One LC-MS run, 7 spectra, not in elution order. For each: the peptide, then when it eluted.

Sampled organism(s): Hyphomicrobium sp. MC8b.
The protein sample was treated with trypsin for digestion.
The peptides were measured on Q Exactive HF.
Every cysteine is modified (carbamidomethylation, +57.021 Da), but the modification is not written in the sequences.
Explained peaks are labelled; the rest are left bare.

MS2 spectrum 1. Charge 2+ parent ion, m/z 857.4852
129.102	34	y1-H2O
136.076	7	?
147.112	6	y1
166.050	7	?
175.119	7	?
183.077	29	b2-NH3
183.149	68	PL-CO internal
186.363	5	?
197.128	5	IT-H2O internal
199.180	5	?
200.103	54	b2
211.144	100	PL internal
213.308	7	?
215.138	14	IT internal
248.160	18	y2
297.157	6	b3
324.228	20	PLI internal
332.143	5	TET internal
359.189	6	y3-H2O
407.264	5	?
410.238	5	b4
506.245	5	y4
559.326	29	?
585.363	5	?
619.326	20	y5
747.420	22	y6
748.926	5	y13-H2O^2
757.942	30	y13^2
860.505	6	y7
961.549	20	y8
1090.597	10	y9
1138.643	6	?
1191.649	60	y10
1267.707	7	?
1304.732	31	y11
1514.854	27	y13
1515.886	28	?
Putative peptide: AQPLITETLKLEETK (confidence 0.99)
RT: 59.2 min

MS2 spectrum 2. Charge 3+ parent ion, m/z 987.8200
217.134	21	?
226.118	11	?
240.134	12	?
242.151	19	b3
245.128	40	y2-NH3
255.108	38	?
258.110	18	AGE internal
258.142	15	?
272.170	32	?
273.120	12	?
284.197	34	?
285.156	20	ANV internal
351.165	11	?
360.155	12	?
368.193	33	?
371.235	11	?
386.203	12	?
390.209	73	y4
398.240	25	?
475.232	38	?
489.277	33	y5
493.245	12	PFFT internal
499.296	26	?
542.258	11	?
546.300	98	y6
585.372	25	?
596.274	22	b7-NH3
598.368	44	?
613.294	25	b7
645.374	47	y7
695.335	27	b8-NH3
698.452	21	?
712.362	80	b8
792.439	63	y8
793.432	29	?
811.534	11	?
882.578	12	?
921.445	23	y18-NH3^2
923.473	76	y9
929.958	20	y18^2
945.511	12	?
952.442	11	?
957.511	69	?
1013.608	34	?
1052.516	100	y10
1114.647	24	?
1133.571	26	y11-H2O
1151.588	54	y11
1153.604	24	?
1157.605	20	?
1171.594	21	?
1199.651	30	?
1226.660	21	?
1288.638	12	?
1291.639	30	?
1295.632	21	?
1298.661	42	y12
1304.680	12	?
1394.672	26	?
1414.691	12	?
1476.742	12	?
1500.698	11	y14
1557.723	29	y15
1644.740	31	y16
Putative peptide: AVAGEANVPFFTISGSDFVEMFVGVGASR (confidence 0.99)
RT: 89.5 min

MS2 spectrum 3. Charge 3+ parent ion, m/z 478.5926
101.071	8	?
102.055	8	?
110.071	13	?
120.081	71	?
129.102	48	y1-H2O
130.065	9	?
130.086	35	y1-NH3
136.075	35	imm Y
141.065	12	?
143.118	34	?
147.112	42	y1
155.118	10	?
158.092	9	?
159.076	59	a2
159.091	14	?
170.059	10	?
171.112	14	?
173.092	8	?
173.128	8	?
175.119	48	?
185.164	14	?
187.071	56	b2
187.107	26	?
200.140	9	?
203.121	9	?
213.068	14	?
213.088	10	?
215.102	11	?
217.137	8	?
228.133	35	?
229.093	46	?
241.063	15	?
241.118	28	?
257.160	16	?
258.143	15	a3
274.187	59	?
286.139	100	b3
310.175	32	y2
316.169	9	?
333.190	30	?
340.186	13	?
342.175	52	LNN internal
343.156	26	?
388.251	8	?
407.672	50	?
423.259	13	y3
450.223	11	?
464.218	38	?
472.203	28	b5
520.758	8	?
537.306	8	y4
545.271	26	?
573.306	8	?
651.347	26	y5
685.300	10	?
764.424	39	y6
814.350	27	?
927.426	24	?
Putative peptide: DAVADVVLNNLYK (confidence 0.99)
RT: 81.2 min

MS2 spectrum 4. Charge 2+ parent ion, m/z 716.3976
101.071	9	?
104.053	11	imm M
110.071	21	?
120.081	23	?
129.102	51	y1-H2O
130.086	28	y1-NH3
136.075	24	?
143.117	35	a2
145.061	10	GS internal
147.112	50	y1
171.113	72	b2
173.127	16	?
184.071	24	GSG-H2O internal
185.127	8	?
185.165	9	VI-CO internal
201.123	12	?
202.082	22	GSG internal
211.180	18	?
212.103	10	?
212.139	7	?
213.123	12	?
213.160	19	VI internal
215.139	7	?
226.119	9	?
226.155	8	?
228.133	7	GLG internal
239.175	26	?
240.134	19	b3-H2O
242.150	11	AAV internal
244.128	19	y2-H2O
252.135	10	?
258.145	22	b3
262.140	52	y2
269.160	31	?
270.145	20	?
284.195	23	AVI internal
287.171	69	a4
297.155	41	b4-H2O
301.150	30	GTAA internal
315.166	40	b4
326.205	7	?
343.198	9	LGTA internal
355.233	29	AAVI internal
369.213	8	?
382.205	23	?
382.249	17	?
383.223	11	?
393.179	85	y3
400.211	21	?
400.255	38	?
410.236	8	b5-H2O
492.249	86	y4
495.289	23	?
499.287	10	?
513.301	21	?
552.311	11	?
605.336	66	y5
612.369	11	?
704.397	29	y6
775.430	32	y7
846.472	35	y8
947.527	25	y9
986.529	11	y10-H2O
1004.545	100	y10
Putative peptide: LGSGLGTAAVIVMDK (confidence 0.99)
RT: 67.8 min

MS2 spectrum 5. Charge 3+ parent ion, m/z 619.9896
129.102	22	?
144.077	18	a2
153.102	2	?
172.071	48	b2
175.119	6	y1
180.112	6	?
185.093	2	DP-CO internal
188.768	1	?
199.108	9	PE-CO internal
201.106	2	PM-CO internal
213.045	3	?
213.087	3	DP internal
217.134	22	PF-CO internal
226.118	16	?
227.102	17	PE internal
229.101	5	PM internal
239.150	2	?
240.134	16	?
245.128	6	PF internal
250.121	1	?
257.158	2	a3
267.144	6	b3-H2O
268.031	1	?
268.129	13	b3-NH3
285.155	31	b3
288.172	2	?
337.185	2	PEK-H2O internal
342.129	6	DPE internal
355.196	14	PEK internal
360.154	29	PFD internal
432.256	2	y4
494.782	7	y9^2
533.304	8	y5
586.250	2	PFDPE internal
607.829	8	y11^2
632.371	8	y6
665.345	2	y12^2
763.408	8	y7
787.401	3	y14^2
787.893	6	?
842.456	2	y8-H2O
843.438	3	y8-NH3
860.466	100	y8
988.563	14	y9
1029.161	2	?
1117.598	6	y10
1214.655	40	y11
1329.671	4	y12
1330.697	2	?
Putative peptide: NGIPFDPEKPMVTSGIR (confidence 0.99)
RT: 60.0 min

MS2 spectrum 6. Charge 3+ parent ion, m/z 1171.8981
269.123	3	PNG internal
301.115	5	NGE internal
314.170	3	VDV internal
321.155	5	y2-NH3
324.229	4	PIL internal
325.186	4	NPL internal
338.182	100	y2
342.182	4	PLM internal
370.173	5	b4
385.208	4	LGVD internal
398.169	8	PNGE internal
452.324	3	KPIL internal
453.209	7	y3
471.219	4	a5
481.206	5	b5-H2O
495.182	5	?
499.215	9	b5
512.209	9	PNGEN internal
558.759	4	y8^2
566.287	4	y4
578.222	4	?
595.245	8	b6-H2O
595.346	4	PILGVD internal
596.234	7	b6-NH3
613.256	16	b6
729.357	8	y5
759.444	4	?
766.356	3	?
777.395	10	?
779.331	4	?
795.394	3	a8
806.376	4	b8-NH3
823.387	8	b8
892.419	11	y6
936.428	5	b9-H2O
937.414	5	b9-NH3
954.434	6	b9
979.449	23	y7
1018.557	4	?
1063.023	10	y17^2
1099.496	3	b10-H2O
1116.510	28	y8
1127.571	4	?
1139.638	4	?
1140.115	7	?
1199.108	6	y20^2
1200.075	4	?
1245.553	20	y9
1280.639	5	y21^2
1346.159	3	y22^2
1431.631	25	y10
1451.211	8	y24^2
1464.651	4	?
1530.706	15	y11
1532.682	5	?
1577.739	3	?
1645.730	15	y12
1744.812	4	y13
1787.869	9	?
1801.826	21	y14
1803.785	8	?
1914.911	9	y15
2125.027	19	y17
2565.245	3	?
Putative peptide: TPNGENPLMYGSKPILGVDVWEHSYYIDYR (confidence 0.99)
RT: 79.7 min

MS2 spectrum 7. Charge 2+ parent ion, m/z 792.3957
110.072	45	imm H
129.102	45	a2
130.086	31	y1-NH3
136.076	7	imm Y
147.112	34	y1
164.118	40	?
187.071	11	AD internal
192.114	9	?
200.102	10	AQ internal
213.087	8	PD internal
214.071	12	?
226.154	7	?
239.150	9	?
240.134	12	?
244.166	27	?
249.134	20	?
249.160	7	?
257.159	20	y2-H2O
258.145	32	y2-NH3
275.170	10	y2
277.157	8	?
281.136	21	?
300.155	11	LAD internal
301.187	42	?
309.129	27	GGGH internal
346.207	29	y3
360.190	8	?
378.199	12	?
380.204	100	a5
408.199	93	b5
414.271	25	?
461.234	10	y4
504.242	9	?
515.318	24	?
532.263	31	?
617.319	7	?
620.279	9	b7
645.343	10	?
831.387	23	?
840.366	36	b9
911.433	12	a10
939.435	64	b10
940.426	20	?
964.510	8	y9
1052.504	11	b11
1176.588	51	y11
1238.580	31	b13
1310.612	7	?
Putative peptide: VGGGHPDYGVLADAQK (confidence 0.99)
RT: 34.6 min